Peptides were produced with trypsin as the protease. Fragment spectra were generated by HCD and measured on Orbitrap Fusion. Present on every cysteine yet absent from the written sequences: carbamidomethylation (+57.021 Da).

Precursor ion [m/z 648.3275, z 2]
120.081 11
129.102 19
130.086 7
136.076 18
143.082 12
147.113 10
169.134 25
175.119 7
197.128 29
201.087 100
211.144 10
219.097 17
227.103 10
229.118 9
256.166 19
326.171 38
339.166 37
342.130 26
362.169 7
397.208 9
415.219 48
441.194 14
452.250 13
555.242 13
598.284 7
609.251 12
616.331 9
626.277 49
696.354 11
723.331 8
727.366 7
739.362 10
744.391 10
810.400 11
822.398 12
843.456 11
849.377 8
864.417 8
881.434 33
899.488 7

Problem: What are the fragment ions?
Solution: {"143.082": "b2+", "201.087": "y2-H2O+", "219.097": "y2+", "256.166": "b3+", "326.171": "internal PVE", "342.130": "internal PED", "397.208": "y4-H2O+", "415.219": "y4+", "555.242": "internal PEDVN", "626.277": "internal PEDVNA", "696.354": "b7+", "810.400": "b8+", "864.417": "b9-NH3+", "881.434": "b9+"}

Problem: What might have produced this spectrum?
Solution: AALPEDVNAPVEA - 99%